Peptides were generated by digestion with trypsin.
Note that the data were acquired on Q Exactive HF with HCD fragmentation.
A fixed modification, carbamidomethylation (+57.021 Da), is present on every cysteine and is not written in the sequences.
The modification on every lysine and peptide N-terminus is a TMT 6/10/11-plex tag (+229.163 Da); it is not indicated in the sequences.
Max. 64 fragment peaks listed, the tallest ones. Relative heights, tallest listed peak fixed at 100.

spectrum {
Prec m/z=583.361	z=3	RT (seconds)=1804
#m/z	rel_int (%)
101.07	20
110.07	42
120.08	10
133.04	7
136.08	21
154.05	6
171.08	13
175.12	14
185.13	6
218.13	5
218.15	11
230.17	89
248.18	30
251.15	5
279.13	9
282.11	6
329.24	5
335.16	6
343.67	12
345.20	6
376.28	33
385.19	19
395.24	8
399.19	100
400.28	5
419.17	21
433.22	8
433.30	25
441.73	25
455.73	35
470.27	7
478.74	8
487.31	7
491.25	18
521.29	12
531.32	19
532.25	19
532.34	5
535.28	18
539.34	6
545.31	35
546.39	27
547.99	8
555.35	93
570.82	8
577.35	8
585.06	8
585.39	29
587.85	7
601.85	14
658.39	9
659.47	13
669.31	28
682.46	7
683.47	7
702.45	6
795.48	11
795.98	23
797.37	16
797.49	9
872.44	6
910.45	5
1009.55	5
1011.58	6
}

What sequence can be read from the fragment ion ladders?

Charge 3+ and m/z 583.361 put the neutral mass of the precursor at 1747.061 Da.

The y ladder begins at 19.018 (water plus a proton) and is read from the C-terminus:
y1 376.28: +357.26 = K(+229.16)
y2 433.30: +57.02 = G
y3 546.39: +113.09 = L/I
y4 659.47: +113.08 = L/I
Last y ion to whole peptide (MH+): 1088.60 = residues not identified by this step

b ladder as read from the N-terminus, with a proton (1.007) as the base:
b1 345.20: +344.19 = D with the terminal +229.16
b2 702.45: +357.25 = K(+229.16)

Across the two ladders, b 702.45 to the complement of y 659.47: 387.16 = residues not identified by this step

Reading, N- to C-terminus: DK(387.16 Da)LLGK (unresolved stretches are given as masses). Mass does not tell L from I, so L stands for either.

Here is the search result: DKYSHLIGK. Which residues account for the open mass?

387.16 Da is YSH, whose residues add up to 387.154.
Total: 1747.060 Da calculated, 1747.061 Da from the precursor.

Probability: 0.99
Fragment assignments: y1 376.28, y2 433.30, y3 546.39, y4 659.47, b1 345.20, b2 702.45, b5 2+ 545.31, b6 2+ 601.85, b7 2+ 658.39, parent-H2O 3+ 577.35, immonium H 110.07, immonium Y 136.08, cleaved tag 230.17